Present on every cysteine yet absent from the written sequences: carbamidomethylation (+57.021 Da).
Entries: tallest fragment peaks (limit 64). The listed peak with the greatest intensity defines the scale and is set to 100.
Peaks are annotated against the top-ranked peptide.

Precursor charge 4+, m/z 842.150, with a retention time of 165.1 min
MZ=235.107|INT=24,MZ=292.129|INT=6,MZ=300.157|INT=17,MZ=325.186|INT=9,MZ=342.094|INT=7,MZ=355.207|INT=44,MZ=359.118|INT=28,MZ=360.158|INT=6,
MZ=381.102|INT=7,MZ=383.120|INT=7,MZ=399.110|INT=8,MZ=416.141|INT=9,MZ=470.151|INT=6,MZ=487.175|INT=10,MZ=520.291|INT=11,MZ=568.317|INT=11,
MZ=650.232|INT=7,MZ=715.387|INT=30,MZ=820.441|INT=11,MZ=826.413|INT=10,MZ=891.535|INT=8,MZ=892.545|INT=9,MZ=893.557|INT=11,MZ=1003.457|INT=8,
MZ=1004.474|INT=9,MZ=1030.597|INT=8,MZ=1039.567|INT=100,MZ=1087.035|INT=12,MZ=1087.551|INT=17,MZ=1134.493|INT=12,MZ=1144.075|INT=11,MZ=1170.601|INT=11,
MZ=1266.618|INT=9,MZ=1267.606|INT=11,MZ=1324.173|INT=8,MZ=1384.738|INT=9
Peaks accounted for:
ion	m/z
int. AY	235.107
int. GAY	292.129
int. ALD	300.157
int. PVQ	325.186
b3-NH3	342.094
y3	355.207
b3	359.118
int. LDM	360.158
b4-NH3	399.110
b4	416.141
b5-NH3	470.151
b5	487.175
y9^2+	520.291
y5	568.317
b6	650.232
y6	715.387
y7-NH3	826.413
y9	1039.567
y18^2+	1087.035
y10	1170.601
y21^2+	1266.618
y12	1384.738
Best candidate: NDEGAYALDMLFQNFDHTLMPVQFNVHAK (90%)
Modifications: none; Chemical formula: C151H221N39O45S2; Matched intensity: 74%; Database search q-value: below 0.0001; Measured neutral mass: 3364.571 Da; Order not fixed by the main ion series: N1-E3, A7-L8, D9-L11, F12-H17, T18-L19, P21-Q23, N25-V26, H27-K29

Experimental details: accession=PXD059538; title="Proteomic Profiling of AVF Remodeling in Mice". The specimen is from Mus musculus. The study examines early vascular remodeling after arteriovenous fistula (AVF) creation in mice. Inferior vena cava tissue was collected at postoperative day 7 from AVF and sham-operated male mice and profiled by proteomics to find differentially expressed proteins and pathways. Experimental condition: material: inferior vena cava tissue; time: postoperative day 7. Enzyme: trypsin. Acquisition instrument: Q Exactive HF.